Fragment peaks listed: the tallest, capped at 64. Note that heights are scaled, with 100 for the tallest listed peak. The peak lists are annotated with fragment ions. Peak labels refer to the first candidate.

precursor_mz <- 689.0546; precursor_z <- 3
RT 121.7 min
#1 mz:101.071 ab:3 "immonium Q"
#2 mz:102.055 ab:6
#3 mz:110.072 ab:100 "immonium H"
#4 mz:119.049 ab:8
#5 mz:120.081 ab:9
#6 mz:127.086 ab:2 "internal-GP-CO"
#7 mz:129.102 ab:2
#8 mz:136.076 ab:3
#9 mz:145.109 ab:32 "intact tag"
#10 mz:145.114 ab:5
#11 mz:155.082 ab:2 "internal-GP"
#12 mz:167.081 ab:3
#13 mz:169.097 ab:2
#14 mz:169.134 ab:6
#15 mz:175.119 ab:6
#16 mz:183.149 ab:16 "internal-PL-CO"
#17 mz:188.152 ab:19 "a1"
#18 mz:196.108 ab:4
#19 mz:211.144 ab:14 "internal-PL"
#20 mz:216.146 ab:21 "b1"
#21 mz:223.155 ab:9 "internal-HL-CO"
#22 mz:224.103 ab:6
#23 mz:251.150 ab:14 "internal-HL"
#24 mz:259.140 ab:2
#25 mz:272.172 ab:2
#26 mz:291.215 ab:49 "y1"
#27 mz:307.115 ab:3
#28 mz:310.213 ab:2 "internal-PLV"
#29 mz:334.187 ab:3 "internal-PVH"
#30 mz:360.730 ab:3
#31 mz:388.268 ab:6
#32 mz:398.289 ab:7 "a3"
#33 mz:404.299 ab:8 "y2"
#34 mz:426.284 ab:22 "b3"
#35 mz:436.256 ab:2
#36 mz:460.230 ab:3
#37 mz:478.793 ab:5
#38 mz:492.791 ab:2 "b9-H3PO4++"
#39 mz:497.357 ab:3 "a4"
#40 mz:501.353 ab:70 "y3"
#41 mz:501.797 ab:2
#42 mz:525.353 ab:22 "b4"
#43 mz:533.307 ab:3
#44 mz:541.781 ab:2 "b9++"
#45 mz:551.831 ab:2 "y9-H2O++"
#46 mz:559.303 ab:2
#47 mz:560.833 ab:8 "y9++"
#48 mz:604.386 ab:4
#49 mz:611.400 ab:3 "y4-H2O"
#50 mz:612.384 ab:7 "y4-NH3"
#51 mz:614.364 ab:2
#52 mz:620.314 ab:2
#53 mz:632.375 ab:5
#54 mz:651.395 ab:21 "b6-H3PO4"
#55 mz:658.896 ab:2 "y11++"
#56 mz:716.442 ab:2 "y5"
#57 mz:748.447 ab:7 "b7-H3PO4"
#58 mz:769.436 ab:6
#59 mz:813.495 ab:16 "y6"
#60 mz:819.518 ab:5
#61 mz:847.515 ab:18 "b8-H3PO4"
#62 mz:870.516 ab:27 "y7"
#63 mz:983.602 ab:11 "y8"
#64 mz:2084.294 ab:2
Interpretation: [+144.1021]-APLVGS[+79.9663]PVHLGPSQPLK[+144.1021] 99%
Modifications: an iTRAQ 4-plex tag on the N-terminus, phosphorylation on S6 and an iTRAQ 4-plex tag on K17; Intensity explained: 82%; Bonds covered: 12 of 16; Protein match: Nestin (Nes, Q6P5H2); Position in protein: 1832-1848

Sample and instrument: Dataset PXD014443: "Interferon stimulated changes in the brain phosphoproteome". The analysed material came from Mus musculus. Sample conditions: material: primary astrocytes; extract: singly phosphorylated peptides; fraction: 2. The digesting enzyme was trypsin. Instrument: Q Exactive.